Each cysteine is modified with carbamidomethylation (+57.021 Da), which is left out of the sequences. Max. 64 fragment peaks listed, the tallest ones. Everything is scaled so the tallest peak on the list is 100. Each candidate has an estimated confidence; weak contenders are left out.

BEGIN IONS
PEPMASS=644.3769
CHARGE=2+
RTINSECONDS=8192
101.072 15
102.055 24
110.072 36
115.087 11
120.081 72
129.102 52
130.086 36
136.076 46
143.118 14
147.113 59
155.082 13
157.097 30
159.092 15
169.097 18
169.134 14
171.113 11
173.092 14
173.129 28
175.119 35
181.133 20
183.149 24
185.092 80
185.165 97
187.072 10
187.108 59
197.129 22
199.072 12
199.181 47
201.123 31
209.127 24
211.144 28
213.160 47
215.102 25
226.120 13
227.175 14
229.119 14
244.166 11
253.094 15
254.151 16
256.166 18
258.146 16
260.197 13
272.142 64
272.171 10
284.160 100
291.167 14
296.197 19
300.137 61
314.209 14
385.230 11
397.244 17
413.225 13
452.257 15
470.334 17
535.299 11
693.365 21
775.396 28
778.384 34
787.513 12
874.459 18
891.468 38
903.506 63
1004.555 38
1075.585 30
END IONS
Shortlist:
1. IVTAPLGLFSNR (0.90)
PTMs: none; Chemical formula: C59H98N16O16; Calculated mass: 1286.7347 Da; Share of listed intensity explained: 22%; Bond coverage: 5 of 11; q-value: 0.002; Protein: Protein HTATIP2 (C33F10.14, Q5DX36); Residues: 167-178; Organism: Caenorhabditis elegans; Measured neutral mass: 1286.739 Da; Order not shown by the fragments: I1-V2, P5-L6, G7-N11
What each peak is: 120.081: imm. F | 175.119: y1 | 185.165: a2 | 213.160: b2 | 296.197: b3-H2O | 314.209: b3 | 452.257: y8++ | 693.365: y6 | 903.506: y8 | 1075.585: y10

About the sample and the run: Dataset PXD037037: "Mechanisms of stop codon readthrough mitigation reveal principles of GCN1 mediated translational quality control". Organisms in this study: Caenorhabditis elegans and Homo sapiens. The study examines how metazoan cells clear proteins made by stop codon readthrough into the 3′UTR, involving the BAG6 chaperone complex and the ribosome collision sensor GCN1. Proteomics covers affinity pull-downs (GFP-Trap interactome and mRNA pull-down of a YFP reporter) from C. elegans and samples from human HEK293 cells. The proteins were cleaved with trypsin. Which instrument and fragmentation? Q Exactive HF and HCD.